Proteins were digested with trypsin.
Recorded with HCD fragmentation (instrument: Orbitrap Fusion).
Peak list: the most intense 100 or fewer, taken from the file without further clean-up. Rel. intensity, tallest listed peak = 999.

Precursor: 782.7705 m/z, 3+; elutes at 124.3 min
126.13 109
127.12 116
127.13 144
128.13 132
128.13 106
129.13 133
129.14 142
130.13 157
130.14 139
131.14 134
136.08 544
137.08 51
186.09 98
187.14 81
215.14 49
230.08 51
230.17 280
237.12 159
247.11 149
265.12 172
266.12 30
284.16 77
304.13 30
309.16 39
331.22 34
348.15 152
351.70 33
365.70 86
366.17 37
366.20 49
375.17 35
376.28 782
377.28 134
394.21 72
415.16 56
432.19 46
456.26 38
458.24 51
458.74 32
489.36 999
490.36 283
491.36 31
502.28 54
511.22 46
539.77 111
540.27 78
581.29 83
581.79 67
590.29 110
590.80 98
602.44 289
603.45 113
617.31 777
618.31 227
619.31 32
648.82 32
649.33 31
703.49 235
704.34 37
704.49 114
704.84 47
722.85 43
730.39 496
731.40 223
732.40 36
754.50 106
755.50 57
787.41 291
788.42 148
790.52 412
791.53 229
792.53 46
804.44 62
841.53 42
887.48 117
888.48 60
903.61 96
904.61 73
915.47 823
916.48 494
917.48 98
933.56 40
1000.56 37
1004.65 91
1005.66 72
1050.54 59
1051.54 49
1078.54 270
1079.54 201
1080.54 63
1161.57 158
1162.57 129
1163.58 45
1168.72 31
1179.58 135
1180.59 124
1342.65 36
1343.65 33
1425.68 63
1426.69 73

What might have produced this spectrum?
(+229.16)-TGNDIGQYTYTLSTLLK(+229.16), probability 99%

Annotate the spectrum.
mz,ion
126.13,tag reporter
127.12,tag reporter
127.13,tag reporter
128.13,tag reporter
128.13,tag reporter
129.13,tag reporter
129.14,tag reporter
130.13,tag reporter
130.14,tag reporter
131.14,tag reporter
136.08,immonium Y
137.08,immonium Y M+1
186.09,int. GQ
187.14,int. TL-28
215.14,int. TL
230.17,whole tag
237.12,int. YT-28
247.11,int. YT-18
265.12,int. YT
266.12,int. YT M+1
331.22,b1
348.15,int. TYT-18
366.17,int. TYT
376.28,y1
377.28,y1 M+1
489.36,y2
490.36,y2 M+1
491.36,y2 M+2
502.28,b3
602.44,y3
603.45,y3 M+1
617.31,b4
618.31,b4 M+1
619.31,b4 M+2
703.49,y4
704.49,y4 M+1
730.39,b5
731.40,b5 M+1
732.40,b5 M+2
787.41,b6
788.42,b6 M+1
790.52,y5
791.53,y5 M+1
792.53,y5 M+2
887.48,a7
888.48,a7 M+1
903.61,y6
904.61,y6 M+1
915.47,b7
916.48,b7 M+1
917.48,b7 M+2
1004.65,y7
1005.66,y7 M+1
1050.54,a8
1051.54,a8 M+1
1078.54,b8
1079.54,b8 M+1
1080.54,b8 M+2
1161.57,b9-18
1162.57,b9-18 M+1
1163.58,b9-18 M+2
1179.58,b9
1180.59,b9 M+1
1342.65,b10
1343.65,b10 M+1
1425.68,b11-18
1426.69,b11-18 M+1

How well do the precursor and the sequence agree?
Calculated m/z 782.7701 implies an error of +0.5 ppm.

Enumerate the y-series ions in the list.
y1, y2, y3, y4, y5, y6 and y7.